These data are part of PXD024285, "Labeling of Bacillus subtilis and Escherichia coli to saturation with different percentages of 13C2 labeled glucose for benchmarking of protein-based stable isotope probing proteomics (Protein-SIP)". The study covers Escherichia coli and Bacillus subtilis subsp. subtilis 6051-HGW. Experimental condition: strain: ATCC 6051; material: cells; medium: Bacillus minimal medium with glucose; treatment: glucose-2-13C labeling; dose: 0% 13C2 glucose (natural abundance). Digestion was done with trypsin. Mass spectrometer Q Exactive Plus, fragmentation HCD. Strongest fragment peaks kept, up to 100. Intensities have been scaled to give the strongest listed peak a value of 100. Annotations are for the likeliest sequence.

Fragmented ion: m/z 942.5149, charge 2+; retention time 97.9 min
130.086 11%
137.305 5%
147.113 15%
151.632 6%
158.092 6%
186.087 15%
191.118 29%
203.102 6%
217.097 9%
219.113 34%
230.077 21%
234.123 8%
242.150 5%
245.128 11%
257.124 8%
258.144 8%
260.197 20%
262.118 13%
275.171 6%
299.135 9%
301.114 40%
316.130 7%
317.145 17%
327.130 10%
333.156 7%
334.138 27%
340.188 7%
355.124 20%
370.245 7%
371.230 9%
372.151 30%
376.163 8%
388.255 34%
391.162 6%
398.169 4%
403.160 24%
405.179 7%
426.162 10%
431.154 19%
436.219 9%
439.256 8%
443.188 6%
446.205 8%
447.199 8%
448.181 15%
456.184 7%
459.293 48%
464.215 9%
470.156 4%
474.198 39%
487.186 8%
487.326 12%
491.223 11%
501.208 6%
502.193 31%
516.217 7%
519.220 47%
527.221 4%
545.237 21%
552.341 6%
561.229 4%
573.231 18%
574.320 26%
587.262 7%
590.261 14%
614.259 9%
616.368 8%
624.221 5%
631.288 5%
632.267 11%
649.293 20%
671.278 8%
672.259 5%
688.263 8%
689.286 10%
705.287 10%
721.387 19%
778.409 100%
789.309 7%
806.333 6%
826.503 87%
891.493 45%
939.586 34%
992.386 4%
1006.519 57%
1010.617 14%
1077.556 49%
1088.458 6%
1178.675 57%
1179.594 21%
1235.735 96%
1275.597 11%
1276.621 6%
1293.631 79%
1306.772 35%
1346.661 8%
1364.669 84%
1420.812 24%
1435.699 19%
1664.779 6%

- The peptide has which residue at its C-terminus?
  Residue: lysine (K).

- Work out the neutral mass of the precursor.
  Applying (m/z − 1.00728) × 2 yields 1883.015 Da.

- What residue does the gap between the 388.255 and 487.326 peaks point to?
  The observed gap, 99.071, agrees with the residue mass of valine (V), 99.068.

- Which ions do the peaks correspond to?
  m/z 130.086: y_1-NH3
m/z 147.113: y_1
m/z 203.102: b_2
m/z 258.144: y_2-NH3
m/z 275.171: y_2
m/z 299.135: b_3-H2O
m/z 317.145: b_3
m/z 333.156: int FNA
m/z 340.188: int PLE
m/z 370.245: y_3-H2O
m/z 371.230: y_3-NH3
m/z 376.163: int NFN
m/z 388.255: y_3
m/z 436.219: a_4
m/z 439.256: int PLEV
m/z 446.205: b_4-H2O
m/z 447.199: int NFNA
m/z 464.215: b_4
m/z 487.326: y_4
m/z 552.341: int PLEVL
m/z 561.229: b_5-NH3
m/z 616.368: y_5
m/z 631.288: b_6-H2O
m/z 632.267: b_6-NH3
m/z 649.293: b_6
m/z 689.286: b_7-NH3
m/z 826.503: y_7
m/z 939.586: y_8
m/z 1010.617: y_9
m/z 1235.735: y_12
m/z 1306.772: y_13
m/z 1420.812: y_14

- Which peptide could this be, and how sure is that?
  TTNFNAGPAALPLEVLQK [99%]
Apparently also in the isolation window: FADNAADTADIGFDAQLK, charge 2, m/z 941.94; its peaks: b_2 219.113, y_2 260.197, b_3 334.138, b_4 448.181, y_4 459.293, b_5 519.220, y_5 574.320, b_7 705.287, y_6 721.387, y_7 778.409, b_8 806.333, y_8 891.493, y_9 1006.519, y_10 1077.556, y_12 1293.631, y_13 1364.669, y_14 1435.699, y_16 1664.779